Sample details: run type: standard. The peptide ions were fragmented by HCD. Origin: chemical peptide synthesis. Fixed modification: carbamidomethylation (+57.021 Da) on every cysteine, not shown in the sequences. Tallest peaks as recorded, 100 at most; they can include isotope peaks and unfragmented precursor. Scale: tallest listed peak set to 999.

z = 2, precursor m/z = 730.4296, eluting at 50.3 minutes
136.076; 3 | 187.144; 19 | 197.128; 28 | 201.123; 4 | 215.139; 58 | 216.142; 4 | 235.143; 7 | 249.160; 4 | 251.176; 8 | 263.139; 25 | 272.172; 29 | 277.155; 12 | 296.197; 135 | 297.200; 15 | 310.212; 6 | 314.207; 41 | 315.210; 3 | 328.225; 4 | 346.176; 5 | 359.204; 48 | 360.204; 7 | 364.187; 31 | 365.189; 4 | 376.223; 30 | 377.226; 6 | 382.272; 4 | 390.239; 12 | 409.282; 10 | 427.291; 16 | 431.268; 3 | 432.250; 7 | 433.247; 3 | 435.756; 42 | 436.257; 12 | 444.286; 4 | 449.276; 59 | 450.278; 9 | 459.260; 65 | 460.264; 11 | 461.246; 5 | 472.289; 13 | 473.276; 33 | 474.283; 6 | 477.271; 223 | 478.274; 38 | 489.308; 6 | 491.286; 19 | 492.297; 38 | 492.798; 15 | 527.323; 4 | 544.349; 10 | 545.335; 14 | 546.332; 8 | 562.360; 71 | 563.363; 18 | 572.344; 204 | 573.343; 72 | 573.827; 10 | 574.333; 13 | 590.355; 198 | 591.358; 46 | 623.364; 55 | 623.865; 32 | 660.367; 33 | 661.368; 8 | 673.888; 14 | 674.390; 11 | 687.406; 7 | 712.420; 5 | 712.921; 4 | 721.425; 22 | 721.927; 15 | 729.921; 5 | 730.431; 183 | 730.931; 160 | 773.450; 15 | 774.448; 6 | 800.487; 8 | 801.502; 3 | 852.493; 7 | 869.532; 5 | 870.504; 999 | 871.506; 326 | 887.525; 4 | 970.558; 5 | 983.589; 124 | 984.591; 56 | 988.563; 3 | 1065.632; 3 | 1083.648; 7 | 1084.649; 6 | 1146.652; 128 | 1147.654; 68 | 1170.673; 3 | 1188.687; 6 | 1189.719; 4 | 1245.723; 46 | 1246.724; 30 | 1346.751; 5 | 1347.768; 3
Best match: ITVYLPLSTISPR
Certainty: very strong
Monoisotopic mass: 1458.8446 Da
Precursor error: +0.0 ppm
Bond coverage: 11 of 12
Measured neutral mass: 1458.845 Da
Fragment annotation: y2+ at 272.172, y3+ at 359.204, y4+ at 472.289, y6+ at 660.367, y7+ at 773.450, y8+ at 870.504, y8++ at 435.756, y9+ at 983.589, y9++ at 492.297, y10+ at 1146.652, y10++ at 573.827, y11+ at 1245.723, y11++ at 623.364, y12++ at 673.888, b2+ at 215.139, b3+ at 314.207, b4+ at 477.271, b5+ at 590.355, b6+ at 687.406, b7+ at 800.487, b8+ at 887.525, b9+ at 988.563, b11+ at 1188.687, y8-H2O+ at 852.493, b2-H2O+ at 197.128, b3-H2O+ at 296.197, b4-H2O+ at 459.260, b5-H2O+ at 572.344, b9-H2O+ at 970.558, b10-H2O+ at 1083.648, b11-H2O+ at 1170.673, a2+ at 187.144, a4+ at 449.276, a5+ at 562.360, parent-H2O++ at 721.425, parent++ at 730.431, internal-TV at 201.123, internal-VY-CO at 235.143, internal-YL-CO at 249.160, internal-VY at 263.139, internal-YL at 277.155, internal-TVY-H2O at 346.176, internal-TVY at 364.187, internal-VYL at 376.223, internal-VYLP at 473.276, imm. Y at 136.076, b2+ isotope at 216.142, b3-H2O+ isotope at 297.200, b3+ isotope at 315.210, y3+ isotope at 360.204, internal-TVY isotope at 365.189, internal-VYL isotope at 377.226, y8++ isotope at 436.257, a4+ isotope at 450.278, b4-H2O+ isotope at 460.264, internal-VYLP isotope at 474.283, b4+ isotope at 478.274, y9++ isotope at 492.798, a5+ isotope at 563.363, b5-H2O+ isotope at 573.343, y10++ isotope at 574.333, b5+ isotope at 591.358, y11++ isotope at 623.865, y6+ isotope at 661.368, y12++ isotope at 674.390, parent-H2O++ isotope at 721.927, parent++ isotope at 730.931, y7+ isotope at 774.448, y8+ isotope at 871.506, y9+ isotope at 984.591, b10-H2O+ isotope at 1084.649, y10+ isotope at 1147.654, y11+ isotope at 1246.724